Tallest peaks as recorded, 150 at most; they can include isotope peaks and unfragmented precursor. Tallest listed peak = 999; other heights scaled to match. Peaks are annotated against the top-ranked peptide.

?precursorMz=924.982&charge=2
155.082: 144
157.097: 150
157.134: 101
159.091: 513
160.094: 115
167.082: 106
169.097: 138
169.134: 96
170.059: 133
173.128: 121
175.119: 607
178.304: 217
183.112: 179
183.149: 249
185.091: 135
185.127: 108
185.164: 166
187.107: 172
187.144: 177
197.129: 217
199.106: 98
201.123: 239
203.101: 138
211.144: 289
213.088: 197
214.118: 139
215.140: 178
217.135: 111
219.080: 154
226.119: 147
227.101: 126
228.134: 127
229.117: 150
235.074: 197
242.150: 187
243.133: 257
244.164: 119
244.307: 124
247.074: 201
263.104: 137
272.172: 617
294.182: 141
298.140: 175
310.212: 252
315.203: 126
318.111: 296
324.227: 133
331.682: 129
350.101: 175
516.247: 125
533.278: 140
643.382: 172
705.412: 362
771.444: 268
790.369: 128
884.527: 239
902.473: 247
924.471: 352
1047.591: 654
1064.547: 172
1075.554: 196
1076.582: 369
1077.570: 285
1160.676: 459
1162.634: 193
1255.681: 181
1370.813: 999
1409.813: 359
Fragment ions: y1 = 175.119, y5 = 643.382, y6 = 771.444, y7 = 884.527, y8 = 1047.591, y9 = 1160.676, y11 = 1370.813, b2 = 235.074, b3 = 350.101, internal PLL = 324.227
Candidate: SM[Oxidation]DEPLLYLQQVLQR [confident, 99%]
Modifications: oxidation on M2 | Elemental formula: C81H133N21O26S | Matched intensity: 26% | Bonds covered: 9 of 14 | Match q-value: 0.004 | Precursor neutral mass: 1847.949 Da | Residues the ladder does not order: S1-M2, P5-L6, Q11-Q14

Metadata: Conditions of this sample: organism: Dichocoenia stokesii; material: coral nubbin (tissue with skeleton). Digestion enzyme: trypsin. The instrument in this experiment was Orbitrap Fusion Lumos.